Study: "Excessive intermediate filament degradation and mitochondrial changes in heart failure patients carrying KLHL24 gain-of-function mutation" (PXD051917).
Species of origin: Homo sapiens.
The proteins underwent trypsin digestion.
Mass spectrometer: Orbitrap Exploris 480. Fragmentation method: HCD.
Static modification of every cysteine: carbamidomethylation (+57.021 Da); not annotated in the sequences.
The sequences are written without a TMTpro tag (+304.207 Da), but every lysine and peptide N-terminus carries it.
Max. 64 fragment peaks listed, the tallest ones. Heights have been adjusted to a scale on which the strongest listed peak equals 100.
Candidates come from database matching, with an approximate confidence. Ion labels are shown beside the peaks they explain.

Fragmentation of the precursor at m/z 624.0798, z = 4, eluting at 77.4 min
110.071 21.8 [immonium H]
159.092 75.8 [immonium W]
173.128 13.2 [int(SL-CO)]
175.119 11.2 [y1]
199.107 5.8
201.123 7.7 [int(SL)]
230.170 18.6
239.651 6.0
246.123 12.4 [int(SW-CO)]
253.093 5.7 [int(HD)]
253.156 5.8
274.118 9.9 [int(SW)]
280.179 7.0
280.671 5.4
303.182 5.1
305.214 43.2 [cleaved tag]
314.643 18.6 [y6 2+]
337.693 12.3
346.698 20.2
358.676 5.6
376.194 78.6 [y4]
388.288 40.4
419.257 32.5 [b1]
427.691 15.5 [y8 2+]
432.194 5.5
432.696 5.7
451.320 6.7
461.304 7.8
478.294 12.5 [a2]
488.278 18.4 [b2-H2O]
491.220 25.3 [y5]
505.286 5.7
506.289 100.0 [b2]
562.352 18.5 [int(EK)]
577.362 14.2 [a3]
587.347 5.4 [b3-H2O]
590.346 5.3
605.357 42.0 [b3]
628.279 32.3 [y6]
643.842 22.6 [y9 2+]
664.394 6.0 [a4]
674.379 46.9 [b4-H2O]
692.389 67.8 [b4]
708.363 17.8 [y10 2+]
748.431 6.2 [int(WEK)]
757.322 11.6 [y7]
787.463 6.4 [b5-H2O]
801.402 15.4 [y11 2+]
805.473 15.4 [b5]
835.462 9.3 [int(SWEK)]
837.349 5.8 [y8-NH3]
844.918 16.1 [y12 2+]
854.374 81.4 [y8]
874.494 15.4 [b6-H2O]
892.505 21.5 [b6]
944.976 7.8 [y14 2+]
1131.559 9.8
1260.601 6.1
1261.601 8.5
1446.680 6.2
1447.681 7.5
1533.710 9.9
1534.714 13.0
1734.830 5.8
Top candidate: NSVSLSWEKPEHDGGSR - near certain
Elemental formula: C95[13C]14H171N27[15N]4O35
Theoretical neutral mass: 2492.2905 Da
Error: -0.2 ppm
Bonds covered: 14 of 16
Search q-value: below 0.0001
Order not shown by the fragments: G14-S16